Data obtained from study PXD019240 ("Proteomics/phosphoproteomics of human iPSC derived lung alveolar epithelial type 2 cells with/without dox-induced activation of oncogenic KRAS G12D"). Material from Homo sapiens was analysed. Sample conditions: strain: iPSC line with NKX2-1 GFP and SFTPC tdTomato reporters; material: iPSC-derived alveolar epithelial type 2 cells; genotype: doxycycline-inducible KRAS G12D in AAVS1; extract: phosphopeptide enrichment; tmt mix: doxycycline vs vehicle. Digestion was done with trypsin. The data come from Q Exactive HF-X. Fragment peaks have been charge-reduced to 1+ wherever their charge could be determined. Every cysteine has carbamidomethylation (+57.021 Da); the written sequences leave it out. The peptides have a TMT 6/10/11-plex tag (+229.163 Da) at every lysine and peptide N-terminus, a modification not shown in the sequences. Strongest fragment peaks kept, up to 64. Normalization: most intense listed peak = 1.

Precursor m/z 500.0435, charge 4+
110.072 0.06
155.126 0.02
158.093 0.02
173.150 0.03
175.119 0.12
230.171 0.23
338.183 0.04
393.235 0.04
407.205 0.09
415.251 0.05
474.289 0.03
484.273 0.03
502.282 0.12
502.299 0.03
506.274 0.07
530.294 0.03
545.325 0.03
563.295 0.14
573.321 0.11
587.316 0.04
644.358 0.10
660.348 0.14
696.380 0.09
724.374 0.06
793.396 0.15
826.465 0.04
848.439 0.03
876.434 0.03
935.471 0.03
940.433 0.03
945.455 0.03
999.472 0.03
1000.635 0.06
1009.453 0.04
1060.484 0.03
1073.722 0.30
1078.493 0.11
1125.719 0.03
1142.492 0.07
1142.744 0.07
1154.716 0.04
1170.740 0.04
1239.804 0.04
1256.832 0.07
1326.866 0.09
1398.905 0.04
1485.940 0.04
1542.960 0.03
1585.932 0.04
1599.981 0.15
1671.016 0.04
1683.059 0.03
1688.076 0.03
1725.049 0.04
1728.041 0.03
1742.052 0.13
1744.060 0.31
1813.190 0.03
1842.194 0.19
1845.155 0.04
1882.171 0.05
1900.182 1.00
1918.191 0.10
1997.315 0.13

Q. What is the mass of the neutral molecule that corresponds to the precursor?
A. Taking the proton mass 1.00728 off the m/z and then multiplying by 4 gives 1996.145 Da.

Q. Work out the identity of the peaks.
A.
  158.093 y1-NH3
  175.119 y1
  230.171 intact tag
  415.251 b3
  474.289 a4
  484.273 b4-H2O
  502.282 b4
  545.325 a5
  573.321 b5
  644.358 b6
  826.465 b8-H3PO4
  1073.722 y5
  1142.744 y6-H3PO4
  1326.866 y8-H3PO4

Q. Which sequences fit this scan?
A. AGGSAALS[Phospho]PSKKR, very strong, 99%

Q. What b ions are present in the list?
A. b3, b4, b5 and b6.

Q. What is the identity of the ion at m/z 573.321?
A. m/z 573.321 represents b5, namely the first 5 residues (AGGSA), charge 1+.